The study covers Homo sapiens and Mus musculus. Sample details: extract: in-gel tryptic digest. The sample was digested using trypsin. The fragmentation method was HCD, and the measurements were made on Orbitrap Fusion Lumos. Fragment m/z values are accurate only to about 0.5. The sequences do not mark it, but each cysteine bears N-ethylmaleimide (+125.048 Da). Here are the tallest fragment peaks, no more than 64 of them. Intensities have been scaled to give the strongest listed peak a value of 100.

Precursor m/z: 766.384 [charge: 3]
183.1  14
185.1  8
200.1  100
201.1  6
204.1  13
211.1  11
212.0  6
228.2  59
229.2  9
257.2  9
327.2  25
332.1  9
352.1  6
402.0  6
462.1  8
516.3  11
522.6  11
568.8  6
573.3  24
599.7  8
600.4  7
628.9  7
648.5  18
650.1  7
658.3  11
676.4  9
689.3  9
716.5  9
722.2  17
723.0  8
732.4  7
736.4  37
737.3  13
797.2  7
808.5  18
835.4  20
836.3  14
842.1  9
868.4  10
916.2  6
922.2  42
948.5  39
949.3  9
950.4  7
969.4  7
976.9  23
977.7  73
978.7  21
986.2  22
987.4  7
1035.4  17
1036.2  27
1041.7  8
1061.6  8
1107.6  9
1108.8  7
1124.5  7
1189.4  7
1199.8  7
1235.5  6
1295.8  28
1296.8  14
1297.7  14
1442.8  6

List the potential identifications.
NLVQCGDFPHLLVYGPSGAGK [0.99]

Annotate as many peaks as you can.
204.1 y2+
332.1 y4+
516.3 y6+
573.3 y7+
736.4 y8+
835.4 y9+
948.5 y10+
1061.6 y11+
599.7 y12++
1295.8 y13+
648.5 y13++
1442.8 y14+
922.2 y17++
986.2 y18++
1035.4 y19++
228.2 b2+
327.2 b3+
257.2 y3-H2O+
211.1 b2-NH3+
200.1 a2+
737.3 y8+ isotope
836.3 y9+ isotope
949.3 y10+ isotope
1296.8 y13+ isotope

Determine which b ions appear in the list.
b2 and b3.

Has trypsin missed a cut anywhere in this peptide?
Count: 0.